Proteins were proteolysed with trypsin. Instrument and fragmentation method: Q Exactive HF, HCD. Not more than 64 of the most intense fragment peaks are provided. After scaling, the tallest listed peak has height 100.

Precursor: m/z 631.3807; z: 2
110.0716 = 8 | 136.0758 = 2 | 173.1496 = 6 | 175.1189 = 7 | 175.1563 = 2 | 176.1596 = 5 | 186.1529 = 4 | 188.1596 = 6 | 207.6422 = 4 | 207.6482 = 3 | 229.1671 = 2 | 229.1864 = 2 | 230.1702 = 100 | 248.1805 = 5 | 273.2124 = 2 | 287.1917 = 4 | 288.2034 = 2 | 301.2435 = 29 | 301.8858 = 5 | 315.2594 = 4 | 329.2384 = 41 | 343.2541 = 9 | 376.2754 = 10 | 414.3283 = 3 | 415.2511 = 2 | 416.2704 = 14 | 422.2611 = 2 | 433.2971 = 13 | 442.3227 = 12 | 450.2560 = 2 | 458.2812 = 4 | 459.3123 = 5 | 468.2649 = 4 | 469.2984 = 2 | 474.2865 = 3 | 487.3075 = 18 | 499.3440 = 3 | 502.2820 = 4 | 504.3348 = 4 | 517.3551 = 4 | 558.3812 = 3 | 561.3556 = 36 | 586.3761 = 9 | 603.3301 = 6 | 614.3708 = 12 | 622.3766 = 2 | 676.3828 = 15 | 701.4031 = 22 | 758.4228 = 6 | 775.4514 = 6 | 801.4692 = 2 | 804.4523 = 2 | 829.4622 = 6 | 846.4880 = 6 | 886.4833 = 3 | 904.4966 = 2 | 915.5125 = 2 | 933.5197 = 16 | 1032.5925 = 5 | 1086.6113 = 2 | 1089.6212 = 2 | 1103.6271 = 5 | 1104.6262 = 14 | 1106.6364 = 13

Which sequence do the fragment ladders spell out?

The neutral mass calculated from the precursor m/z 631.3807 and charge 2+ is 1260.747 Da.

For the y series, read from the C-terminus and start from water plus a proton (19.018):
y1 376.2754: +357.2576 = K(+229.16)
y2 433.2971: +57.0217 = G
y3 504.3348: +71.0377 = A
y4 561.3556: +57.0208 = G
y5 676.3828: +115.0272 = perhaps D
y6 775.4514: +99.0686 = V
y7 846.4880: +71.0366 = A
y8 933.5197: +87.0317 = S
Mass difference, last y ion to MH+: 328.23 = V with the terminal +229.16

b ions, from the N-terminus, starting at a proton (1.007):
b1 329.2384: +328.2311 = V with the terminal +229.16
b2 416.2704: +87.0320 = S
b3 487.3075: +71.0371 = A
b4 586.3761: +99.0686 = V
b5 701.4031: +115.0270 = perhaps D
b6 758.4228: +57.0197 = G
b7 829.4622: +71.0394 = A
b8 886.4833: +57.0211 = G
From the last b ion to the whole peptide (MH+, less water): 357.26 = K(+229.16)

That gives (tmt)-VSAV[115.0270]GAGK(tmt); these steps do not settle the rest.

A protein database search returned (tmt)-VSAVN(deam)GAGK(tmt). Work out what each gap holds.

115.0270 = N(deam) (calculated 115.027)
Its calculated mass is 1260.744 Da, and the precursor gives 1260.747.

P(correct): 99%
Fragment annotation:
230.1702 → whole tag
301.2435 → a1+
329.2384 → b1+
376.2754 → y1+
416.2704 → b2+
433.2971 → y2+
459.3123 → a3+
469.2984 → b3-H2O+
487.3075 → b3+
504.3348 → y3+
558.3812 → a4+
561.3556 → y4+
586.3761 → b4+
622.3766 → prec-H2O++
676.3828 → y5+
701.4031 → b5+
758.4228 → b6+
775.4514 → y6+
801.4692 → a7+
829.4622 → b7+
846.4880 → y7+
886.4833 → b8+
915.5125 → y8-H2O+
933.5197 → y8+